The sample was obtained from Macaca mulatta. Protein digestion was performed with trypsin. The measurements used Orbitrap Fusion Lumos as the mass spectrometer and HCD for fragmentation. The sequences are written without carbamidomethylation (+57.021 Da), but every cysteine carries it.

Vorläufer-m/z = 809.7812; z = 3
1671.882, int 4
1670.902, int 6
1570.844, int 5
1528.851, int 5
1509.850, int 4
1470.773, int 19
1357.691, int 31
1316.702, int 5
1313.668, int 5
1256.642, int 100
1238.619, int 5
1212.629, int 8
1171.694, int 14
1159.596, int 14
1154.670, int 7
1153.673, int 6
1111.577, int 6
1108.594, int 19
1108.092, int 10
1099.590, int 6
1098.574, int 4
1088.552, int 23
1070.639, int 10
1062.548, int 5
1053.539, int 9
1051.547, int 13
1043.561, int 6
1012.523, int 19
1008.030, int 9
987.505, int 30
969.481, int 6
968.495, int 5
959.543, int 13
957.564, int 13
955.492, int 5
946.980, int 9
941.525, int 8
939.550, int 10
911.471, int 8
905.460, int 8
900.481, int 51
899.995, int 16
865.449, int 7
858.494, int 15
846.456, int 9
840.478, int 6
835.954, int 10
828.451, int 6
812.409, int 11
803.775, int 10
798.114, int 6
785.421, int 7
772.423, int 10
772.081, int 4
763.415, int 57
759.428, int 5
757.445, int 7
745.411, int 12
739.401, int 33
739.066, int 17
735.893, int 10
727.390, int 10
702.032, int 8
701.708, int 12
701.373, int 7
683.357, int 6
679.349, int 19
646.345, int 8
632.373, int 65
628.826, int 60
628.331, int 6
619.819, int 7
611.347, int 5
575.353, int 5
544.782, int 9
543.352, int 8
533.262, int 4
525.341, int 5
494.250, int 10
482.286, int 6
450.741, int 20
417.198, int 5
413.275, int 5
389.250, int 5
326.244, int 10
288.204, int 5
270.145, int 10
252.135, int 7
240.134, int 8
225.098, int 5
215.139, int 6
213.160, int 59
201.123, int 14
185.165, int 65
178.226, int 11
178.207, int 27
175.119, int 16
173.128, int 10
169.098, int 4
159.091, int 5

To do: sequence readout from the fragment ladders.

For precursor m/z 809.7812 and charge 3+: neutral mass 2426.322 Da.

y series read C-terminus first; origin at water plus a proton (19.018):
y1 175.119: +156.101 = R
y2 288.204: +113.085 = L/I
y3 389.250: +101.046 = T
y5 575.353: +186.103 = possibly S + V
y6 632.373: +57.020 = G
y7 763.415: +131.042 = M
y8 900.481: +137.066 = H
y9 987.505: +87.024 = S
y10 1088.552: +101.047 = T
y11 1159.596: +71.044 = A
y12 1256.642: +97.046 = P
y13 1357.691: +101.049 = T
y14 1470.773: +113.082 = L/I
y16 1670.902: +200.129 = possibly L/I + S, or T + V
From the final y ion to the full peptide (MH+): 756.43 = an unread stretch

The b ions, taken from the N-terminus, build up from a proton (1.007):
b2 213.160: +212.153 = possibly L/I + V
b3 326.244: +113.084 = L/I
b4 413.275: +87.031 = S
b? 757.445: +344.170 = an unread stretch
b? 858.494: +101.049 = T
b? 957.564: +99.070 = V
b? 1070.639: +113.075 = L/I
b? 1171.694: +101.055 = T

Together the steps give [212.153 Da]LS[344.170 Da]TVLTPATSHMG[186.103 Da]TLR, with each open stretch written as its mass. L stands for leucine or isoleucine, which have the same mass.

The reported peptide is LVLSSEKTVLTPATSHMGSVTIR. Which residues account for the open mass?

The gap of 212.153 is LV, calculated 212.152.
The gap of 344.170 is SEK, calculated 344.170.
The gap of 186.103 is SV, calculated 186.100.
Its calculated mass is 2426.320 Da, and the precursor gives 2426.322.

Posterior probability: 0.99
Matched peaks: int. PA 169.098; int. LS-CO 173.128; y1 175.119; a2 185.165; int. LS 201.123; b2 213.160; int. LT 215.139; int. SH 225.098; int. TPA-H2O 252.135; int. TPA 270.145; y2 288.204; b3 326.244; y3 389.250; b4 413.275; int. LSSE 417.198; y8^2 450.741; y9^2 494.250; y10^2 544.782; y5 575.353; b6-H2O 611.347; y12-H2O^2 619.819; y12^2 628.826; y6 632.373; y13^2 679.349; y20^3 701.373; y20^3 isotope 701.708; y14^2 735.893; y21^3 739.066; y21^3 isotope 739.401; y7-H2O 745.411; b7 757.445; y7 763.415; y22^3 772.081; y15^2 785.421; precursor-H2O^3 803.775; y16^2 835.954; b8-H2O 840.478; b8 858.494; y17^2 899.995; y8 900.481; b9-H2O 939.550; b9 957.564; y9-H2O 969.481; y9 987.505; y19^2 1008.030; y20^2 1051.547; b10 1070.639; y10 1088.552; y21-NH3^2 1099.590; y21^2 1108.092; y21^2 isotope 1108.594; b11-H2O 1153.673; b11-NH3 1154.670; y11 1159.596; b11 1171.694; y12-H2O 1238.619; y12 1256.642; y13 1357.691; y14 1470.773; b15-H2O 1509.850; y16 1670.902